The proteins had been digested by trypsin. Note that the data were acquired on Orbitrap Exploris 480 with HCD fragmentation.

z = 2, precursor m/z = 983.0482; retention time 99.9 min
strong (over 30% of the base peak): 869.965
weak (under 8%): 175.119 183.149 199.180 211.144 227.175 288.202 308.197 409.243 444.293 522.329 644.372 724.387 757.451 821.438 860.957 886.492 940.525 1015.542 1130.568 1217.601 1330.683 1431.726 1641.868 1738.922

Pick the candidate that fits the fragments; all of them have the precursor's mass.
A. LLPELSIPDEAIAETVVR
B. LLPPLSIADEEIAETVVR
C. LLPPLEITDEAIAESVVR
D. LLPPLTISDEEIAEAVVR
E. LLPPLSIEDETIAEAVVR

LLPPLTISDEEIAEAVVR, candidate D. b and y ion matches: 6 for A, 7 for B, 7 for C, 15 for D and 10 for E.

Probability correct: 99%
Identified fragments:
  175.119 y1
  444.293 y4
  644.372 y6
  757.451 y7
  886.492 y8
  1015.542 y9
  1130.568 y10
  1217.601 y11
  1330.683 y12
  1431.726 y13
  1641.868 y15
  821.438 y15^2+
  1738.922 y16
  869.965 y16^2+
  227.175 b2
  860.957 y16-H2O^2+
  199.180 a2
  183.149 internal-LP-CO
  211.144 internal-LP
  308.197 internal-LPP
  409.243 internal-PPLT
  522.329 internal-PPLTI